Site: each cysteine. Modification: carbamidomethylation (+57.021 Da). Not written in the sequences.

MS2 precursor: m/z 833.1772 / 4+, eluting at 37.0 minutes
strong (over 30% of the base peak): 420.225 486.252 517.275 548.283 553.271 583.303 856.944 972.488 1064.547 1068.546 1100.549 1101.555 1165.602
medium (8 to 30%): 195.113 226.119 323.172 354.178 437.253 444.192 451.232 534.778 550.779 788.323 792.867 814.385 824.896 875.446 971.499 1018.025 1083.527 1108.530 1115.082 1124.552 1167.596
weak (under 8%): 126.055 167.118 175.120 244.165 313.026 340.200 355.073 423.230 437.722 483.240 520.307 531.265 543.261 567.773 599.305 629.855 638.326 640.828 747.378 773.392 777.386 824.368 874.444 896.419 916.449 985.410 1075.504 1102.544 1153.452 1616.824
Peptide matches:
1) APQQQPPPQQPPPPQPPPQQPPPPPSYSPAR selected as M+1 (90%)
Modifications: none
Formula: C152H226N42O43
Calculated mass: 3327.6789 Da
Order not fixed by the main ion series: A1-Q5, P8-Q9, P13-Q15, P16-Q20, P25-A30
Peak identities: [(175.12, "y1"), (777.39, "y7"), (874.44, "y8"), (437.72, "y8++"), (971.50, "y9"), (486.25, "y9++"), (1068.55, "y10"), (534.78, "y10++"), (1165.60, "y11"), (583.30, "y11++"), (856.94, "y16++"), (1018.03, "y19++"), (1115.08, "y21++"), (553.27, "b5"), (747.38, "b7"), (972.49, "b9"), (1100.55, "b10"), (1616.82, "b15"), (638.33, "y12-H2O++"), (1083.53, "b10-NH3"), (167.12, "int(PP-CO)"), (195.11, "int(PP)"), (226.12, "int(PQ)"), (323.17, "int(QPP)"), (354.18, "int(PQQ)"), (420.23, "int(QPPP)"), (451.23, "int(QQPP)"), (517.28, "int(PPPPQ)"), (548.28, "int(PPPQQ)"), (875.45, "y8 iso1"), (1101.56, "b10 iso1")]

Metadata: Material from Homo sapiens was analysed. Proteins were proteolysed with trypsin. Acquired with HCD fragmentation.